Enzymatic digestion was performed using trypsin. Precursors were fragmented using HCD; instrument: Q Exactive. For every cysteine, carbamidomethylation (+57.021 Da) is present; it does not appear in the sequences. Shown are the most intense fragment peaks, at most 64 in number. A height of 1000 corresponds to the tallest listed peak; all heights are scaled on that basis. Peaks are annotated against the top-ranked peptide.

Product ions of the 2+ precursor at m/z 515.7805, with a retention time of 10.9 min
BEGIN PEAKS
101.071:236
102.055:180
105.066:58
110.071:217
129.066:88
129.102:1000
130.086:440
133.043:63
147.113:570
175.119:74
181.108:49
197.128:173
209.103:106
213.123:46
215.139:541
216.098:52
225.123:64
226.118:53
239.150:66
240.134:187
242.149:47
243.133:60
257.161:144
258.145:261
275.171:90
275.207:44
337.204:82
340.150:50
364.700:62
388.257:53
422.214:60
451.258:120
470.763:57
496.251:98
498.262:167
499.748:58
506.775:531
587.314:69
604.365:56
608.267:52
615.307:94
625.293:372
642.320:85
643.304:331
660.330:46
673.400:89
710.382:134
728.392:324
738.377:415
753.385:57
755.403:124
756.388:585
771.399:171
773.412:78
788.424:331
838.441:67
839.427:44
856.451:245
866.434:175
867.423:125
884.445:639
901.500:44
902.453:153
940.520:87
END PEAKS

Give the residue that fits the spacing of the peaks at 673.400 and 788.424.
Delta = 115.024; match: aspartate (D) (residue mass 115.027).

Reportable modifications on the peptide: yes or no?
No, none to report.

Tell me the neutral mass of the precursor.
The calculation (m/z − 1.00728) × 2 returns 1029.546 Da.

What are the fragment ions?
y1 +K (147.113), y2 +Q (275.171), y3 +L (388.257), y5 +RE (673.400), y5++ (337.204), y6 +D (788.424), y7++ +I (451.258), b2 +EI (243.133), b5 +DRE (643.304), b6 +L (756.388), b7 +Q (884.445), y1-H2O (129.102), y1-NH3 (130.086), y2-H2O (257.161), y2-NH3 (258.145), y6-NH3 (771.399), b2-H2O (225.123), b3-H2O (340.150), b4-H2O (496.251), b5-H2O (625.293), b6-H2O (738.377), b7-H2O (866.434), b7-NH3 (867.423), a1 (102.055), a2 (215.139), a5 (615.307), a6 (728.392), a7 (856.451), prec-H2O++ (506.775), internal-LQ (242.149), imm(Q) (101.071)

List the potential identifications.
EIDRELQK
Reliability: 99%
Alternative assignments: none

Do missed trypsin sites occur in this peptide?
Yes, 1; the enzyme did not cut after R4.